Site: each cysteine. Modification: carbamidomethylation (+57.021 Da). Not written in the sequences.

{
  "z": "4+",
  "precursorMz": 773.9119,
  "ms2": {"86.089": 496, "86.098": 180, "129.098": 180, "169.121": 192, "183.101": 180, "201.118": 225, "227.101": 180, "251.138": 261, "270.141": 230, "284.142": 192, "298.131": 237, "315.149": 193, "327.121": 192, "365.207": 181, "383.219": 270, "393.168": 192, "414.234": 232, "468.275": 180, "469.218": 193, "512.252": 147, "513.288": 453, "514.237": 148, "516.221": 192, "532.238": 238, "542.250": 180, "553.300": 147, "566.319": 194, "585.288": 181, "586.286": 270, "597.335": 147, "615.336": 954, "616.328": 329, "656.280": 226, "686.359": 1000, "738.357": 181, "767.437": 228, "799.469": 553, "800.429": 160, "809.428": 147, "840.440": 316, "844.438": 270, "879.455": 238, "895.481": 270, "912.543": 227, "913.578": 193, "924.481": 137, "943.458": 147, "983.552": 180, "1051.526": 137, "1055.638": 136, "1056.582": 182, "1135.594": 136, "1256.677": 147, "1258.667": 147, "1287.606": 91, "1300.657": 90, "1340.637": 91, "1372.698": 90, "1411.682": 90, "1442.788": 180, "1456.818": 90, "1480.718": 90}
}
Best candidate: VVSNLPAITMEEVAPVSVSDAALLAPEEIK, probability 60%
Neutral mass: 3091.618 Da
Peak identities: 615.336 [y5] | 686.359 [y6] | 799.469 [y7] | 912.543 [y8] | 1256.677 [y12] | 1442.788 [y14] | 597.335 [y5-H2O] | 414.234 [VSNL internal] | 585.288 [PVSVSD internal] | 86.098 [imm L/I]

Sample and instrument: Organism of origin: Homo sapiens. Digestion: trypsin. These spectra were measured on TripleTOF 5600.